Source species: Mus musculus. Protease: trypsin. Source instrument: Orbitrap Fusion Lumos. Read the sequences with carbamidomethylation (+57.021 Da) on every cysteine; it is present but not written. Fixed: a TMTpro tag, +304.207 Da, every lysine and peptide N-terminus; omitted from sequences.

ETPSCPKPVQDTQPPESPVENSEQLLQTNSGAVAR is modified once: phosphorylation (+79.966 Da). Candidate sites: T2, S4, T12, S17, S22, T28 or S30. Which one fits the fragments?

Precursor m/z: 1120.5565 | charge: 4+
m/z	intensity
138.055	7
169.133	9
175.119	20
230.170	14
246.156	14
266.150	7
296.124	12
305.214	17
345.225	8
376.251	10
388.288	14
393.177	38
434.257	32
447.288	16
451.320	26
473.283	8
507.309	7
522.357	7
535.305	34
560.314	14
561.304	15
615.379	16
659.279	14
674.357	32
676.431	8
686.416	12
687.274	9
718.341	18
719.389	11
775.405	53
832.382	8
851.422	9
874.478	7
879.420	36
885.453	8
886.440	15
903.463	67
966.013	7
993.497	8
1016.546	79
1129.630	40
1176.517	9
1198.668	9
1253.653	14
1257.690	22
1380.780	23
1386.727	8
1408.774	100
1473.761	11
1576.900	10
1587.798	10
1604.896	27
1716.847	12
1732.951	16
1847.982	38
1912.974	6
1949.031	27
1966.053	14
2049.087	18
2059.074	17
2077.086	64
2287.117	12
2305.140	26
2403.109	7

S17, not T12, is consistent with b12 at 1949.031, b13 at 2077.086 and y22 at 2403.109. Modification at S17 explains y14 at 1473.761, y15 at 1587.798 and y16 at 1716.847; modification at S22 does not. S17, not T28, is consistent with y8 at 775.405, y9 at 903.463 and y10 at 1016.546. site: S17 | peptide: ETPSCPKPVQDTQPPES[+79.9663]PVENSEQLLQTNSGAVAR.

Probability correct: 99%
Fragment matches:
175.12,y1
246.16,y2
345.23,y3
473.28,y5
560.31,y6
674.36,y7
775.41,y8
903.46,y9
1016.55,y10
1129.63,y11
1257.69,y12
1386.73,y13
1473.76,y14
1587.80,y15
1716.85,y16
1912.97,y18
2403.11,y22
434.26,b1
535.31,b2
719.39,b4
879.42,b5
1408.77,b7
1604.90,b9
1732.95,b10
1847.98,b11
1949.03,b12
2077.09,b13
885.45,y9-H2O
886.44,y9-NH3
2305.14,y22-H3PO4
966.01,b12-H2O 2+
2059.07,b13-H2O
507.31,a2
851.42,a5
1380.78,a7
1576.90,a9
2049.09,a13
687.27,int PPES[+79.9663]PV
874.48,int PSCPK
305.21,cleaved tag